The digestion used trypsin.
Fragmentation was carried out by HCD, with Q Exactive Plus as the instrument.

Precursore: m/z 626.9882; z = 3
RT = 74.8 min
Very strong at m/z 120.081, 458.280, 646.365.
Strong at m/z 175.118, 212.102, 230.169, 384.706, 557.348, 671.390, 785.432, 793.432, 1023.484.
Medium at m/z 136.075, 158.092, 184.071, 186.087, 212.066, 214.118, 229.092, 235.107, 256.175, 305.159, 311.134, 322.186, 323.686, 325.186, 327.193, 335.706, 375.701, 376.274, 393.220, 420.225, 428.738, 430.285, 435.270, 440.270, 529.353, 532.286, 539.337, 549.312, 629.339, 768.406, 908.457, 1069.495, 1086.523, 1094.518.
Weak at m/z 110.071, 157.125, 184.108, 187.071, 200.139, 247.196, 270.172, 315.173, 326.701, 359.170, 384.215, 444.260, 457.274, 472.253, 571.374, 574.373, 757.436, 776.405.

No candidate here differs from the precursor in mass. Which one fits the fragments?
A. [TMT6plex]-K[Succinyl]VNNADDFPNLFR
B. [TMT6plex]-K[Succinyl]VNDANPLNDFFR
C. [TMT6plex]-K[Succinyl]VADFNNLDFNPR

Answer: A ([TMT6plex]-K[Succinyl]VNNADDFPNLFR).

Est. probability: 0.90
Annotated peaks: {"175.118": "y1", "322.186": "y2", "435.270": "y3", "549.312": "y4", "646.365": "y5", "323.686": "y5++", "793.432": "y6", "908.457": "y7", "1023.484": "y8", "1094.518": "y9", "458.280": "b1", "557.348": "b2", "671.390": "b3", "785.432": "b4", "393.220": "b4++", "428.738": "b5++", "1086.523": "b7", "158.092": "y1-NH3", "305.159": "y2-NH3", "532.286": "y4-NH3", "629.339": "y5-NH3", "315.173": "y5-NH3++", "776.405": "y6-NH3", "539.337": "b2-H2O", "270.172": "b2-H2O++", "327.193": "b3-H2O++", "768.406": "b4-NH3", "384.215": "b4-H2O++", "384.706": "b4-NH3++", "420.225": "b5-NH3++", "1069.495": "b7-NH3", "430.285": "a1", "529.353": "a2", "757.436": "a4", "184.108": "int PN-CO", "186.087": "int NA", "187.071": "int AD", "212.102": "int PN", "214.118": "int VN", "229.092": "int NN", "325.186": "int PNL", "359.170": "int FPN", "472.253": "int FPNL", "120.081": "Imm-F", "230.169": "tag ion"}